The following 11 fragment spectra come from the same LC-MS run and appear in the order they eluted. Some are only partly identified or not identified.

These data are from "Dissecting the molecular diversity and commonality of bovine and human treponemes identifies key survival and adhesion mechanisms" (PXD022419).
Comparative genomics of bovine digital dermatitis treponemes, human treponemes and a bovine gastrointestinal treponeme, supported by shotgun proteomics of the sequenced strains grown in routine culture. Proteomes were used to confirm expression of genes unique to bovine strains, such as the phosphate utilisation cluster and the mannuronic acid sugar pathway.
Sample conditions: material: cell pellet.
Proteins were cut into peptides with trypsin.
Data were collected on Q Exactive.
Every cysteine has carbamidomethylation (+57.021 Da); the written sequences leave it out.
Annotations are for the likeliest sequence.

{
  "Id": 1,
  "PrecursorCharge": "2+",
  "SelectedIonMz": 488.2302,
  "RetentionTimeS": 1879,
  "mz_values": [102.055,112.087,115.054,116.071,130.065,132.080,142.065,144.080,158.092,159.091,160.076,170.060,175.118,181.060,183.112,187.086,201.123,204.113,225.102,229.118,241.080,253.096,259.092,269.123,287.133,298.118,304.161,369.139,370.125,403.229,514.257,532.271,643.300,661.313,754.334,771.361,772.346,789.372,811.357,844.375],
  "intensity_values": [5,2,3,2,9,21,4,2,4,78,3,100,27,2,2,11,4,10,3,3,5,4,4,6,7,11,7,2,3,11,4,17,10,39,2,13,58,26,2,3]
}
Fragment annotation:
m/z 175.118: y_1 +R
m/z 304.161: y_2 +E
m/z 259.092: b_2 +EE
m/z 158.092: y_1-17
m/z 287.133: y_2-17
m/z 241.080: b_2-18
m/z 369.139: b_3-18
m/z 370.125: b_3-17
m/z 102.055: a_1
m/z 112.087: imm(R-17)
m/z 159.091: imm(W)
Sequence: EEQVWER (uncertain, 40%)

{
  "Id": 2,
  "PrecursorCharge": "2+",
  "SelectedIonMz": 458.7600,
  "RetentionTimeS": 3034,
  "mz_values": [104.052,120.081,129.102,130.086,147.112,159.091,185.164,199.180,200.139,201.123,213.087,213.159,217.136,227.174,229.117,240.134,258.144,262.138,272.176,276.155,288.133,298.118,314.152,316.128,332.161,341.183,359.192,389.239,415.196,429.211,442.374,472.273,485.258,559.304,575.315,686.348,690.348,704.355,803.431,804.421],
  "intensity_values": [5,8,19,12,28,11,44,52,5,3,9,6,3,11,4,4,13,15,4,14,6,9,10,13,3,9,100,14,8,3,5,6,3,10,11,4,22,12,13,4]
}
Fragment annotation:
m/z 147.112: y_1 +K
m/z 262.138: y_2 +D
m/z 359.192: y_3 +P
m/z 472.273: y_4 +L
m/z 559.304: y_5 +S
m/z 690.348: y_6 +M
m/z 803.431: y_7 +L
m/z 227.174: b_2 +LL
m/z 129.102: y_1-18
m/z 130.086: y_1-17
m/z 341.183: y_3-18
m/z 199.180: a_2
m/z 201.123: internal-SL
m/z 213.087: internal-PD
m/z 314.152: internal-LMS-18
m/z 332.161: internal-LMS
m/z 104.052: imm(M)
Sequence: LLMSLPDK (secure, 99%)
PTMs: none
Formula: C41H73N9O12S
Residues the ladder does not order: none

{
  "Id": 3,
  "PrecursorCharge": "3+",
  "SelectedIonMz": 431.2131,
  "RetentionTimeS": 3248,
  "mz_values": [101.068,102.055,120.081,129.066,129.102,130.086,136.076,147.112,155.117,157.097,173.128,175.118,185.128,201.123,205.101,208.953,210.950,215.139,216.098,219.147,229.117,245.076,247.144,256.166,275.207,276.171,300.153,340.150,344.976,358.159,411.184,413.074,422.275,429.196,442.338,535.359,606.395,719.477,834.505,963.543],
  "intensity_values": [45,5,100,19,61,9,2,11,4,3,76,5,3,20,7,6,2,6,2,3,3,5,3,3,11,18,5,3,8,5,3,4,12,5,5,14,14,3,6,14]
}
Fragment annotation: no assignments
Sequence: unidentified
Several fragments fit a peptide of similar m/z: GASLEDIALFKK (3+), giving b_2 129.066, y_1 147.112, b_3 216.098, y_2 275.207, y_3 422.275, y_4 535.359, y_5 606.395, y_6 719.477, y_7 834.505

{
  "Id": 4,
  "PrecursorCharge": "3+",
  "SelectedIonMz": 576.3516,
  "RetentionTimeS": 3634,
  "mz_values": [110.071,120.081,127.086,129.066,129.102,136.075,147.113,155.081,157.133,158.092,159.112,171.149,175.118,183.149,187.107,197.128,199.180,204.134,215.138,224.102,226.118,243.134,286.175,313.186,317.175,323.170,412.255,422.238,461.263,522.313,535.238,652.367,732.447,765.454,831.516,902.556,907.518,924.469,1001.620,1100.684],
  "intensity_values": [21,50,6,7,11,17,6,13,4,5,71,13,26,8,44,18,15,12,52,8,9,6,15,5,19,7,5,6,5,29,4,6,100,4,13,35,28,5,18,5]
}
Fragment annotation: no assignments
Sequence: unknown

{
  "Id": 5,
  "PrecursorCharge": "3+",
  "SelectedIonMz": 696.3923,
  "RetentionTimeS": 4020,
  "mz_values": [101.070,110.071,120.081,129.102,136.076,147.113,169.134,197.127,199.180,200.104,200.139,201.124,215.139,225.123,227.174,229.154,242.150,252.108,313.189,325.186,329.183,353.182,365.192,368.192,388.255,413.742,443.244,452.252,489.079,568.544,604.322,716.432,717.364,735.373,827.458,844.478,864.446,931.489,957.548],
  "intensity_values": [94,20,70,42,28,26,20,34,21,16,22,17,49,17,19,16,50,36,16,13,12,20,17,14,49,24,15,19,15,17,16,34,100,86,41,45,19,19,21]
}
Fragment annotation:
m/z 147.113: y_1 +K
m/z 388.255: y_4 +AGL
m/z 716.432: y_7 +SIQ
m/z 844.478: y_8 +Q
m/z 735.373: b_6
m/z 368.192: b_6^2
m/z 931.489: b_8 +PV
m/z 129.102: y_1-18
m/z 827.458: y_8-17
m/z 413.742: y_8-18^2
m/z 225.123: b_2-18
m/z 353.182: b_3-18
m/z 717.364: b_6-18
m/z 215.139: a_2
m/z 169.134: internal-PV-28
m/z 197.127: internal-PV
m/z 200.104: internal-QA
m/z 201.124: internal-SI
m/z 242.150: internal-LQ
m/z 252.108: internal-HN
m/z 313.189: internal-QAL
m/z 325.186: internal-PVQ
m/z 329.183: internal-LQS
m/z 365.192: internal-LHN
m/z 101.070: imm(Q)
m/z 110.071: imm(H)
Sequence: ELQLHNPVQALQSIQAGLK (probable, 90%)
PTMs: none
Formula: C92H155N27O28
Residues the ladder does not order: E1-N6, P7-V8, Q9-L11, S13-Q15, A16-L18

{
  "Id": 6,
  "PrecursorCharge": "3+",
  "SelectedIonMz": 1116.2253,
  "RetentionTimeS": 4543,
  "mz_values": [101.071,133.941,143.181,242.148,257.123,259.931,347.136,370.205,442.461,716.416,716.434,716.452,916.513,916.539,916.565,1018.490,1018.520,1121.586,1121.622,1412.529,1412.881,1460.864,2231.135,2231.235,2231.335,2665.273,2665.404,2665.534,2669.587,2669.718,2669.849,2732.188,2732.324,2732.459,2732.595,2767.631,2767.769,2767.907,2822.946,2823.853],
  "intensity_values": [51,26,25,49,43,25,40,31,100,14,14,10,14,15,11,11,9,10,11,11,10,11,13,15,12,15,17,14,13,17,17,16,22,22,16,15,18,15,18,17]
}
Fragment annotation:
m/z 716.434: y_6
m/z 916.539: y_8 +SI
m/z 242.148: b_2 +LQ
m/z 370.205: b_3 +Q
m/z 101.071: imm(Q)
Sequence: LQQQETVLSQNMDGAEQSMQALSIQVQTLK (outside chance, 35%)

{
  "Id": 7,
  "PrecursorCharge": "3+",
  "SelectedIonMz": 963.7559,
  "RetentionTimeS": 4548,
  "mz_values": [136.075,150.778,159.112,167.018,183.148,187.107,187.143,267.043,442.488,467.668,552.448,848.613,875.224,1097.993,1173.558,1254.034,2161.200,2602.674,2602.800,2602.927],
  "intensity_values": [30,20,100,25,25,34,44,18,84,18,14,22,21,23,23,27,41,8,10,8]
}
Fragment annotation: no assignments
Sequence: not identified

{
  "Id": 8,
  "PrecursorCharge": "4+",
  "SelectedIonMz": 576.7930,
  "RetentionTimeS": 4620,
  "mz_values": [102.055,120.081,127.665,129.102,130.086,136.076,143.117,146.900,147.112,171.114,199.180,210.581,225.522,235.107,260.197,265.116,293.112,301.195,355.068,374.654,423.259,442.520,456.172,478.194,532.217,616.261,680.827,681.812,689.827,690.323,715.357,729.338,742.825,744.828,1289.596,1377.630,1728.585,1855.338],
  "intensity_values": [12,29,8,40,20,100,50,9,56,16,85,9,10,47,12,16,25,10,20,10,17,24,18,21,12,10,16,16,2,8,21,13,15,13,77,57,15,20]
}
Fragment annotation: no assignments
Sequence: unassigned

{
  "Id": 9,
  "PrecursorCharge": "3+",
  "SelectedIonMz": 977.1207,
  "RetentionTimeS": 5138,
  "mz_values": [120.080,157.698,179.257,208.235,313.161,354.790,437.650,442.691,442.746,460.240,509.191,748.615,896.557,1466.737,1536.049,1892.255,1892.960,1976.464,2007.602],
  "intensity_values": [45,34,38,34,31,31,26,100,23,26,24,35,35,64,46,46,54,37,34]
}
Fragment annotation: no assignments
Sequence: not identified

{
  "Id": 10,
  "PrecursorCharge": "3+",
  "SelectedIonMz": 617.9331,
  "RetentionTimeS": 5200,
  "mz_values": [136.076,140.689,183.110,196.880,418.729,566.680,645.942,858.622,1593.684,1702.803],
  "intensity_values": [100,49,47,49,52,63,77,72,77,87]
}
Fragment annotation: no assignments
Sequence: not identified

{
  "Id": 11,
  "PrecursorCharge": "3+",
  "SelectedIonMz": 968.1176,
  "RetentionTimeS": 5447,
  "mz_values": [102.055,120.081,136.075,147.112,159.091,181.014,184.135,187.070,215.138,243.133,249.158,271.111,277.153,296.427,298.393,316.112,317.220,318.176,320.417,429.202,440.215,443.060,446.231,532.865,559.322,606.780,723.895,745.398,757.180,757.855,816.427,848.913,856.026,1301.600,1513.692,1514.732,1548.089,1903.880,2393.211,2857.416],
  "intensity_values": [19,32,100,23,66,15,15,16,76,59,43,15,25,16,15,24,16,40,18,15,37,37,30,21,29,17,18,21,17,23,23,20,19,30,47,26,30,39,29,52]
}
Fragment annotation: no assignments
Sequence: unidentified